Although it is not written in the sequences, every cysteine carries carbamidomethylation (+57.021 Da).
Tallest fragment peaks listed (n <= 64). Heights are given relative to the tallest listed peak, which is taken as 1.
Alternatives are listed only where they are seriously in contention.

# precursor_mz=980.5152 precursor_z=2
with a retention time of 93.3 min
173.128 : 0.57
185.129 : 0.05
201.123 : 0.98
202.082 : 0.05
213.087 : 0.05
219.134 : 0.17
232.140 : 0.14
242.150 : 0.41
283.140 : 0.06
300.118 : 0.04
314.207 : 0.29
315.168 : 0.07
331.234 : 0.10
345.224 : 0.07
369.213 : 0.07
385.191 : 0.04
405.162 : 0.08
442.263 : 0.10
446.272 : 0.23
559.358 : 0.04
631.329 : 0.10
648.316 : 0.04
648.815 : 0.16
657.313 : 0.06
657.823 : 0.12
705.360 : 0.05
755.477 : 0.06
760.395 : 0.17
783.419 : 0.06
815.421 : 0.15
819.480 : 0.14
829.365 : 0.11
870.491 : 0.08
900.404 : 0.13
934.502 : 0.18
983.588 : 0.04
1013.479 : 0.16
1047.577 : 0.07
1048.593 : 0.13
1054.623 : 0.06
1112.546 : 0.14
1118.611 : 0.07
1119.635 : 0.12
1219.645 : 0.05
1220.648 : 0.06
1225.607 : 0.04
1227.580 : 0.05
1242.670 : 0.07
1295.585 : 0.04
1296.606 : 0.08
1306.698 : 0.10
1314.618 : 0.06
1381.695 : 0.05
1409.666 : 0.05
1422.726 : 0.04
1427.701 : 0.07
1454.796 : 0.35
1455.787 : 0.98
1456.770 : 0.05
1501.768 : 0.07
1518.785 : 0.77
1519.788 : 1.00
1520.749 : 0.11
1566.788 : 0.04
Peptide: TVLQPDSTALDM[+15.9949]LLTLGR
Match probability: 90%
Mass error: -9.6 ppm
Explained intensity: 51%
Cleavages seen: 12 of 17
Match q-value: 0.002
From protein: Importin N-terminal domain-containing protein (SMACR_04697, A0A8S8ZN91)
Location: 593-610
Species: Sordaria macrospora
Measured neutral mass: 1959.016 Da
Order not shown by the fragments: T1-V2, P5-D6, S7-T8, M12-L13, G17-R18
Peak labels: {"1519.788": "y14 isotope", "201.123": "b2", "1518.785": "y14", "173.128": "a2", "314.207": "b3", "446.272": "y4", "934.502": "y8", "815.421": "y15-17^2+", "819.480": "y7", "232.140": "y2", "442.263": "b4", "1306.698": "y12", "1047.577": "y9", "1118.611": "y10", "345.224": "y3", "1501.768": "y14-17", "755.477": "y7-64", "1054.623": "y10-64", "559.358": "y5", "300.118": "int PDS", "983.588": "y9-64"}

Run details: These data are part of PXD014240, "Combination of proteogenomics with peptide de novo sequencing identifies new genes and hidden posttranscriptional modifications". Organism(s): Sordaria macrospora. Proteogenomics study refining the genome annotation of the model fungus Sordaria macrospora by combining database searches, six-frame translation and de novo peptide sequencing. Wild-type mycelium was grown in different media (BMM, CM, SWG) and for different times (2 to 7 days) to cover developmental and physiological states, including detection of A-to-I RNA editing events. Digestion: trypsin.